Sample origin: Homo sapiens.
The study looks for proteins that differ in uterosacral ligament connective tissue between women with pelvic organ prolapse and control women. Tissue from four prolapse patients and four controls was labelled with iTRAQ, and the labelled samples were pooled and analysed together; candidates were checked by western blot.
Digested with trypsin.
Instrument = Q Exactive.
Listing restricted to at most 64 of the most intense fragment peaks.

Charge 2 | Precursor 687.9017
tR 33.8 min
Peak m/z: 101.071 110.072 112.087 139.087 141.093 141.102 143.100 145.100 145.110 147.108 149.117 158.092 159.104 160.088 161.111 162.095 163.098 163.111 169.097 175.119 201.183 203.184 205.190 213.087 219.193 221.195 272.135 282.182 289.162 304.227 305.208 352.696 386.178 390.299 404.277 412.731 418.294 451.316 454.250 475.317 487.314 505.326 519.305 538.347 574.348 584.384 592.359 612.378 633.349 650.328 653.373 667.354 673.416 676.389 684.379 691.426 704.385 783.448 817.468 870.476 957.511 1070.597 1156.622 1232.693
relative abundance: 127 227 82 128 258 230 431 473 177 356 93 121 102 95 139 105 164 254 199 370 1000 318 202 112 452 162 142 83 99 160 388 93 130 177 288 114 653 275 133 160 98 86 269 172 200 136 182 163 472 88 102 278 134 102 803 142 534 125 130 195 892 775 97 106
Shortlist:
1. (itraq8)-ISSVPAINNR, probability 0.99
Theoretical neutral mass: 1373.7934 Da; Share of listed intensity explained: 32%; Cleavages seen: 6 of 9; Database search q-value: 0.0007; From protein: Prolargin (PRELP, P51888); Location: 303-312; Species: Homo sapiens; Neutral mass: 1373.789 Da
Fragment annotation: 112.087 imm R-NH3 | 158.092 y1-NH3+ | 175.119 y1+ | 272.135 y2-NH3+ | 282.182 int(PAI) | 289.162 y2+ | 386.178 y3-NH3+ | 390.299 a1+ | 418.294 b1+ | 487.314 b2-H2O+ | 505.326 b2+ | 574.348 b3-H2O+ | 592.359 b3+ | 667.354 y6-NH3+ | 673.416 b4-H2O+ | 684.379 y6+ | 691.426 b4+ | 783.448 y7+ | 870.476 y8+ | 957.511 y9+